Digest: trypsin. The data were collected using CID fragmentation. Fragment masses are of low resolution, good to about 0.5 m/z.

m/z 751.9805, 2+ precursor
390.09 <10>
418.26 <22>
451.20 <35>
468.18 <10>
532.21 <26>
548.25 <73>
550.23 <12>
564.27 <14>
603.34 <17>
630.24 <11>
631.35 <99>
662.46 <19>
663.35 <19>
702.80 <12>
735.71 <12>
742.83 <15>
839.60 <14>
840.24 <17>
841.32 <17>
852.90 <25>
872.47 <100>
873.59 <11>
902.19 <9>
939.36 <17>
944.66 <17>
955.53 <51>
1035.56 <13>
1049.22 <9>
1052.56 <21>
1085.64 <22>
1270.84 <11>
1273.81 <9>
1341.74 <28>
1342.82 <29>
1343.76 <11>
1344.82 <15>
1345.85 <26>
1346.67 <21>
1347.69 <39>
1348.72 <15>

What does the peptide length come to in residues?
The peptide is 8 residues long.

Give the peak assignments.
451.20 is y1, 548.25 is y2, 662.46 is y3, 872.47 is y5, 1085.64 is y7, 418.26 is b1, 532.21 is b2, 631.35 is b3, 955.53 is b6, 1052.56 is b7, 1035.56 is b7-NH3, 390.09 is a1, 603.34 is a3, 742.83 is p-H2O^2, 873.59 is y5 iso1

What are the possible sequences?
(itraq8)-LNVPLNPK(itraq8)
Assignment confidence: high, 99%
Close rivals: none

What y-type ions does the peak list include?
y1, y2, y3, y5 and y7.

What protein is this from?
Transposon Ty1-DR6 Gag-Pol polyprotein (TY1B-DR6, P0C2I3), residues 1496 to 1503 (not unique: other genes encoding it, 38).

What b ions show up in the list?
b1, b2, b3, b6 and b7.

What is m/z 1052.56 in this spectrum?
The ion at m/z 1052.56 is b7, corresponding to the first 7 residues (LNVPLNP), charge 1+.